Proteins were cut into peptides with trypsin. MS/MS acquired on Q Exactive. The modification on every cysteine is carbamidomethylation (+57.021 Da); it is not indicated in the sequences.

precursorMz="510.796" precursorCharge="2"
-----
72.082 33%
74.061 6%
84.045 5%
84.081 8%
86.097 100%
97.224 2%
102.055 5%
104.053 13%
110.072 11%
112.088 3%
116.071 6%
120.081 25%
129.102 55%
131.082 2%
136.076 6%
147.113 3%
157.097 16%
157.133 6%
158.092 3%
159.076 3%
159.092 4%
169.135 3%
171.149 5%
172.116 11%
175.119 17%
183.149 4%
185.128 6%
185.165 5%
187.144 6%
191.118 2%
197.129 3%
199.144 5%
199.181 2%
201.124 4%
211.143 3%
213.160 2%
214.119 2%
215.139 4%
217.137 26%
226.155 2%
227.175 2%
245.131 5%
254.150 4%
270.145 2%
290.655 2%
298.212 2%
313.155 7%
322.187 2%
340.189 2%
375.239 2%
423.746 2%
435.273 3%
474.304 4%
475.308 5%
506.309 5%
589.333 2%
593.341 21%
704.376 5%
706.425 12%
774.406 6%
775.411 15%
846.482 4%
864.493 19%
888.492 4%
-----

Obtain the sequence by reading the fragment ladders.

Converting the precursor at m/z 510.796 (2+) to neutral mass gives 1019.577 Da.

y series, C-terminal residue first, counted from water plus a proton (19.018):
y1 175.119: +156.101 = R
y2 322.187: +147.068 = F
y3 435.273: +113.086 = L/I
y4 506.309: +71.036 = A
y5 593.341: +87.032 = S
y6 706.425: +113.084 = L/I
y8 864.493: +158.068 = a mass that would fit A + S, or G + T
Difference between MH+ and the last y ion: 156.09 = a mass that would fit R, or G + V

b-ion ladder, read starting at the N-terminus, from a single proton (1.007):
b ion 157.097: +156.090 = a mass that would fit R, or G + V
b ion 214.119: +57.022 = G

Joining the ladders at b 214.119 and y 706.425: 101.05 = T

Result: <156.090>GTLSALFR, incomplete where a mass is shown. I and L are not distinguished.

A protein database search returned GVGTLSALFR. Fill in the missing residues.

GV accounts for the 156.090 gap (calc. 156.090).
Whole peptide: calculated 1019.576 Da, measured 1019.577.

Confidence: 99%
Fragment ions:
86.097  imm. L/I
129.102  a2
72.082  imm. V
120.081  imm. F
593.341  y5
864.493  y8
175.119  y1
157.097  b2
706.425  y6
185.128  int(AL)
74.061  imm. T
157.133  int(AL-CO)
187.144  int(TL-CO)
506.309  y4
201.124  int(LS)
215.139  int(TL)
197.129  int(TL-H2O)
159.076  int(GT)
112.088  imm. R-NH3
158.092  y1-NH3
435.273  y3
214.119  b3
423.746  y8-H2O^2+
131.082  int(GT-CO)
322.187  y2